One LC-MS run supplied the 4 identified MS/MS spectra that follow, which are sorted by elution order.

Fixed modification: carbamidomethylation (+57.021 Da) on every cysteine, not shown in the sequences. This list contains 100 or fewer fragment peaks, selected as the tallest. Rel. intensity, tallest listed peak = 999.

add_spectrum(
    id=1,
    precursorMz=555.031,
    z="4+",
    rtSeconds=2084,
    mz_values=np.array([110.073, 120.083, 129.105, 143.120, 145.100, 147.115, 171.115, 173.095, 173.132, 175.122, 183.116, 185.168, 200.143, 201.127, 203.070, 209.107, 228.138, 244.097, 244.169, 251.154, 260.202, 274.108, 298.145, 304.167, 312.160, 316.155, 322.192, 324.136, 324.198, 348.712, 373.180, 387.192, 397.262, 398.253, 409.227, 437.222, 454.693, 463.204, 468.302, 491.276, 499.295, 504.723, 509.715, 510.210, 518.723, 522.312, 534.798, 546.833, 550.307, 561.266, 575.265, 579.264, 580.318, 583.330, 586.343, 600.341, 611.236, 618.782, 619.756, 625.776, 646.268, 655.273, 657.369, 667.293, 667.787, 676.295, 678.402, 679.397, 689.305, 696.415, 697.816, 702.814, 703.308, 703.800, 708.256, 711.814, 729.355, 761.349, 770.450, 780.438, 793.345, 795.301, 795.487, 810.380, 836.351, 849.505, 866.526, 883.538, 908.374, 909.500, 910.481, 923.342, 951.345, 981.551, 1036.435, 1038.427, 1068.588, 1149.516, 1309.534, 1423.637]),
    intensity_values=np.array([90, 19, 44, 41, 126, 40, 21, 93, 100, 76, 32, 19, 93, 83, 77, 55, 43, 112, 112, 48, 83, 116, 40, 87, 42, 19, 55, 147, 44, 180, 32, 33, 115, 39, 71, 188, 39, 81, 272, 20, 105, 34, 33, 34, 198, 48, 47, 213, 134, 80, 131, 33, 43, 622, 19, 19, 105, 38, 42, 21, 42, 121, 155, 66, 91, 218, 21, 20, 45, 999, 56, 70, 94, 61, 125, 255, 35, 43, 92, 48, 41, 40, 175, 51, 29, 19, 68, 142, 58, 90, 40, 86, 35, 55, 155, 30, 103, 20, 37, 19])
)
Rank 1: (ac)-HPDKICDQISDAVLDAHLK - 99%
Intensity explained: 61%
From protein: S-adenosylmethionine synthase isoform type-1 (MAT1A, Q00266)
Peaks accounted for:
147.115  y1
260.202  y2
397.262  y3
468.302  y4
583.330  y5
696.415  y6
348.712  y6²⁺
795.487  y7
398.253  y7²⁺
866.526  y8
981.551  y9
491.276  y9²⁺
1068.588  y10
534.798  y10²⁺
454.693  b7²⁺
518.723  b8²⁺
575.265  b9²⁺
618.782  b10²⁺
676.295  b11²⁺
711.814  b12²⁺
761.349  b13²⁺
129.105  y1-H2O
678.402  y6-H2O
679.397  y6-NH3
849.505  y8-NH3
510.210  b8-NH3²⁺
667.293  b11-H2O²⁺
667.787  b11-NH3²⁺
702.814  b12-H2O²⁺
703.308  b12-NH3²⁺
143.120  int. AV-CO
171.115  int. AV
173.132  int. IS-CO
183.116  int. IS-H2O
201.127  int. IS
203.070  int. SD
209.107  int. AH
244.097  int. DQ
251.154  int. HL
274.108  int. SDA
298.145  int. ISD-H2O
316.155  int. ISD
322.192  int. AHL
324.136  int. DAH
373.180  int. SDAV
387.192  int. ISDA
437.222  int. LDAH
110.073  immonium H

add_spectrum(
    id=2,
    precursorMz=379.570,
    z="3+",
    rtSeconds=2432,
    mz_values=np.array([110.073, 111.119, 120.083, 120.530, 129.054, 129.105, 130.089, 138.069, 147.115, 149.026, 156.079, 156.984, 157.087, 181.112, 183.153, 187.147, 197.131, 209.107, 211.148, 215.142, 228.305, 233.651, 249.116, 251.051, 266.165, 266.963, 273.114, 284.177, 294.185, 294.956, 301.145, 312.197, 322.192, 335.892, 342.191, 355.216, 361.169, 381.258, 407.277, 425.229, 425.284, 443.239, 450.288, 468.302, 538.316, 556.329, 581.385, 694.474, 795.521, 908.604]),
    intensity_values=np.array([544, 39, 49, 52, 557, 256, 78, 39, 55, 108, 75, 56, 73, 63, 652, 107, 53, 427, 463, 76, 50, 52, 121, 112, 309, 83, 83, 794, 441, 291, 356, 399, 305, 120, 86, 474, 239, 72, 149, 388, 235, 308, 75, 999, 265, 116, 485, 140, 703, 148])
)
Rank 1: MPLTIILAHK - 99%
Intensity explained: 63%
From protein: S-adenosylmethionine synthase isoform type-1 (MAT1A, Q00266)
Peaks accounted for:
147.115  y1
284.177  y2
355.216  y3
468.302  y4
581.385  y5
694.474  y6
795.521  y7
908.604  y8
335.892  y9³⁺
342.191  b3
443.239  b4
556.329  b5
129.105  y1-H2O
130.089  y1-NH3
266.165  y2-H2O
450.288  y4-H2O
425.229  b4-H2O
538.316  b5-H2O
294.185  int. PLT-H2O
312.197  int. PLT
322.192  int. LAH
425.284  int. PLTI
110.073  immonium H

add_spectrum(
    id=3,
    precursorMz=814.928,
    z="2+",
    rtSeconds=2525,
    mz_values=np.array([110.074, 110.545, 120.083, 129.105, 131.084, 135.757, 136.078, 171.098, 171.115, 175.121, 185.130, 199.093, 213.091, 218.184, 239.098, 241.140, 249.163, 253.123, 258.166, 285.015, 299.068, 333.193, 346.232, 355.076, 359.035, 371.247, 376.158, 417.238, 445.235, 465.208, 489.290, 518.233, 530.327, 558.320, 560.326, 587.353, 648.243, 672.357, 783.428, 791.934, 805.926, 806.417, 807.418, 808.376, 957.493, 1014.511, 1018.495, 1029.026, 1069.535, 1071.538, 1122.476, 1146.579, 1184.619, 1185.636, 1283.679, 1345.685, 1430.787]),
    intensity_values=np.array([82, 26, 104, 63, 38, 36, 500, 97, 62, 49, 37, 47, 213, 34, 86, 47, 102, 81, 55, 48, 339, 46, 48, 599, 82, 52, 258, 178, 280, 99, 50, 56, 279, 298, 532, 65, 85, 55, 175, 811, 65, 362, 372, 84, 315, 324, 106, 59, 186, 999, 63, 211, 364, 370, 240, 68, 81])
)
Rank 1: (ac)-RFVIGGPQGDAGVTGR - 90%
Intensity explained: 36%
From protein: S-adenosylmethionine synthase isoform type-1 (MAT1A, Q00266)
Peaks accounted for:
175.121  y1
333.193  y3
489.290  y5
560.326  y6
957.493  y10
1014.511  y11
1071.538  y12
1184.619  y13
1283.679  y14
1430.787  y15
1069.535  b10
805.926  parent-H2O²⁺
806.417  parent-NH3²⁺
120.083  immonium F

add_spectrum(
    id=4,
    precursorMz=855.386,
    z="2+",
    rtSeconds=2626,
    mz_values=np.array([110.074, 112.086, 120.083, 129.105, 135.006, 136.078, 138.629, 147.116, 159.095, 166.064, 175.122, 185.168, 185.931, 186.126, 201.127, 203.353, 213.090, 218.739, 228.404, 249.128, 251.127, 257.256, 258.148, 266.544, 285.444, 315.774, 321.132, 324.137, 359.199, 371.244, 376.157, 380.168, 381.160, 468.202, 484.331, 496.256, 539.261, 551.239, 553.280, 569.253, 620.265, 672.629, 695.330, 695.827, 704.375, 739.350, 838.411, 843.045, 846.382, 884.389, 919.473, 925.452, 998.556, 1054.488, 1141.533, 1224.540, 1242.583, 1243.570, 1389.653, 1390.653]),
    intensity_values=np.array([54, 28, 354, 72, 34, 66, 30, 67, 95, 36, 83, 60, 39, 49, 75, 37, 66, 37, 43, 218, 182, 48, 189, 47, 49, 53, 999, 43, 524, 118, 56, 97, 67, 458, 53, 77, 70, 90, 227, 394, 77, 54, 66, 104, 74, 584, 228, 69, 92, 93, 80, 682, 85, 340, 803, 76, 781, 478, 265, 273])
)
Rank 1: (ac)-FMFTSESVGEGHPDK - 99%
Intensity explained: 75%
From protein: S-adenosylmethionine synthase isoform type-1 (MAT1A, Q00266)
Peaks accounted for:
147.116  y1
359.199  y3
496.256  y4
553.280  y5
739.350  y7
838.411  y8
925.452  y9
1054.488  y10
1141.533  y11
1242.583  y12
1389.653  y13
695.330  y13²⁺
321.132  b2
468.202  b3
569.253  b4
129.105  y1-H2O
551.239  b4-H2O
846.382  parent-H2O²⁺
213.090  int. PD
249.128  int. FT
324.137  int. EGH
380.168  int. MFT
381.160  int. GEGH
110.074  immonium H
120.083  immonium F
695.827  y13²⁺ 13C
1390.653  y13 13C

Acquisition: Sample origin: Homo sapiens. The spectra were recorded with HCD fragmentation.